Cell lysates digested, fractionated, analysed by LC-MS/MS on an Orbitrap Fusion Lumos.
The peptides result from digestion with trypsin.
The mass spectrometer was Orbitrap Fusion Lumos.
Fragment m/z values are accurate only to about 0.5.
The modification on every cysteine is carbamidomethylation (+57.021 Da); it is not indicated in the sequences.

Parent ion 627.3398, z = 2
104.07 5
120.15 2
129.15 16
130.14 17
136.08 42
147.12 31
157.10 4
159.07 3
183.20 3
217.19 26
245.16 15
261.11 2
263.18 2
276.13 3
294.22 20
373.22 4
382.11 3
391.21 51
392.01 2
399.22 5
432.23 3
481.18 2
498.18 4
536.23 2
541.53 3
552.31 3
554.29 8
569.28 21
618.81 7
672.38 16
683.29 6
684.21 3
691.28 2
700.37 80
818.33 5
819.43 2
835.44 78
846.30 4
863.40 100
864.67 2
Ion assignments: y1 at 147.12, y2 at 294.22, y3 at 391.21, y4 at 554.29, b3 at 399.22, b4 at 498.18, b5 at 569.28, b6 at 700.37, b7 at 863.40, y1-NH3 at 130.14, y2-H2O at 276.13, y3-H2O at 373.22, y4-H2O at 536.23, b3-NH3 at 382.11, b4-NH3 at 481.18, b5-NH3 at 552.31, b6-NH3 at 683.29, b7-NH3 at 846.30, a1 at 129.15, a6 at 672.38, a7 at 835.44, immonium M at 104.07, immonium F at 120.15, immonium Y at 136.08, y3 iso1 at 392.01, b6-NH3 iso1 at 684.21
Top hit: RLEVAMYPFK (prob. 99%)
Molecular formula: C59H92N14O14S; Mass error: +1.0 ppm; Explained intensity: 87%; Precursor neutral mass: 1252.665 Da; Order taken from the database: R1-E3